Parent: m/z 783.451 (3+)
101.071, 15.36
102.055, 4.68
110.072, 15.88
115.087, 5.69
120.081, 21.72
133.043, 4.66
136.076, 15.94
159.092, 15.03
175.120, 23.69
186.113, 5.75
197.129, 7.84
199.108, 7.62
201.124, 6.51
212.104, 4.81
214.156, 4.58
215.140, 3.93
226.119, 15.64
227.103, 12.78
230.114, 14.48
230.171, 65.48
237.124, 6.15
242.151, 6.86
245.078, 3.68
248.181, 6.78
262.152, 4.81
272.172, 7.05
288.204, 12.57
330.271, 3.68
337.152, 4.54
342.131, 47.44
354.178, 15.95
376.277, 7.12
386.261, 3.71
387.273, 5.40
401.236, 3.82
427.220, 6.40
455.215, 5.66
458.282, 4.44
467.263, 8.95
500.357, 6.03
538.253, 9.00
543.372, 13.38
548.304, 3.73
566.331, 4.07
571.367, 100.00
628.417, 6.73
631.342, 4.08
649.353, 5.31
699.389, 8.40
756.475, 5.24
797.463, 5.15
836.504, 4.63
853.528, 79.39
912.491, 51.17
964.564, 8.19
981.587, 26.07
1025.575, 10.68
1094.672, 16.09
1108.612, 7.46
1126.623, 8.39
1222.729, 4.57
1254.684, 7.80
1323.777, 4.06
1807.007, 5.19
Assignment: (+229.16)-LK(+100.02)PEDITQIQPQQLVLR, 90%
Monoisotopic mass: 2347.3314 Da | Matched intensity: 78% | Bonds covered: 14 of 16 | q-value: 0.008 | Protein match: Integrin beta-1 (ITGB1, P05556) | Protein positions: 106-122 | Organism: Homo sapiens | Residues the ladder does not order: L1-K2, P3-E4
Assignments:
101.071  imm. Q
102.055  imm. E
175.120  y1
197.129  internal IT-H2O
199.108  internal PE-CO
212.104  internal TQ-H2O
214.156  internal QI-CO
215.140  internal IT
226.119  internal QP
227.103  internal PE
230.114  internal TQ
230.171  whole tag
242.151  internal QI
245.078  internal ED
288.204  y2
342.131  internal PED
354.178  internal QPQ
387.273  y3
455.215  internal K(+100.02)PE
467.263  internal QIQP
500.357  y4
543.372  a2
566.331  internal PQQLV
571.367  b2
628.417  y5
756.475  y6
797.463  b4
836.504  y7-NH3
853.528  y7
912.491  b5
964.564  y8-NH3
981.587  y8
1025.575  b6
1094.672  y9
1108.612  b7-H2O
1126.623  b7
1222.729  y10
1254.684  b8
1323.777  y11

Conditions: The sample derives from Homo sapiens. Sample details: strain: iPSC line with NKX2-1 GFP and SFTPC tdTomato reporters; material: iPSC-derived alveolar epithelial type 2 cells; genotype: doxycycline-inducible KRAS G12D in AAVS1; extract: whole proteome; tmt mix: doxycycline vs vehicle. The digesting enzyme was trypsin. Spectra were acquired on Q Exactive HF-X. The peak lists were processed by MaxQuant, which moves fragments of known charge to their 1+ m/z.